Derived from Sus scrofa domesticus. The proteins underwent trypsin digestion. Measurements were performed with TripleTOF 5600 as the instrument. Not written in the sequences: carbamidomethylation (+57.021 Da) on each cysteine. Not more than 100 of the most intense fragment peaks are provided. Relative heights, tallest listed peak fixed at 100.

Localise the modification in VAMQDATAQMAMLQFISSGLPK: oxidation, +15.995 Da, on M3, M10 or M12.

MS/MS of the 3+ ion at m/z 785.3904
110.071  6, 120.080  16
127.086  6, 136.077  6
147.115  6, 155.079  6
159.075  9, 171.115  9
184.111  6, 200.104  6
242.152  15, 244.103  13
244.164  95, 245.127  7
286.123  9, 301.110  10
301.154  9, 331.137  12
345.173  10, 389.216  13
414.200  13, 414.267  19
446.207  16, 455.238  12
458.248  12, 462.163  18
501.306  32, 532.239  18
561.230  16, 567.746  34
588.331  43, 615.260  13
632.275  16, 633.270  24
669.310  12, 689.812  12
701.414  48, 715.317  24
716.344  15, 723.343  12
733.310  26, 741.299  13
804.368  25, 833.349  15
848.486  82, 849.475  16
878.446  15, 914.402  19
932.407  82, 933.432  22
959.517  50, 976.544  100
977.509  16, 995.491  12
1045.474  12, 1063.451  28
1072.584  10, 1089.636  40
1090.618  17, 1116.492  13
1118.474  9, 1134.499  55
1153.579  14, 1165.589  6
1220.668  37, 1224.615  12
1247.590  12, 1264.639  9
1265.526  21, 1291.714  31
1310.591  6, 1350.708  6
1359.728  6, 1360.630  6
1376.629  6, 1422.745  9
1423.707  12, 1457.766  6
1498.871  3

What is seen for b(7) at 733.310, b(8) at 804.368 and b(9) at 932.407 fits M3 and does not fit M10. ion(s): b(9) at 932.407, b(11) at 1134.499 and y(11) at 1220.668 | fits: M3 | does not fit: M12. M3 is the site: VAM[+15.9949]QDATAQMAMLQFISSGLPK.

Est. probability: 99%
Fragment assignments: imm(F) 120.080; y(1) 147.115; b(2) 171.115; internal AQ 200.104; y(5)-18^2 242.152; y(2) 244.164; internal ISSG 345.173; internal LQF 389.216; y(4) 414.267; b(4) 446.207; internal AM[+15.9949]QD 462.163; y(5) 501.306; b(5) 561.230; y(6) 588.331; b(6) 632.275; y(7) 701.414; b(7)-18 715.317; b(7) 733.310; b(8) 804.368; y(8) 848.486; b(9)-18 914.402; b(9) 932.407; y(9)-17 959.517; y(9) 976.544; b(10) 1063.451; y(10)-17 1072.584; y(10) 1089.636; b(11)-18 1116.492; b(11) 1134.499; y(11) 1220.668; b(12) 1265.526; y(12) 1291.714; b(13)-18 1360.630; y(13) 1422.745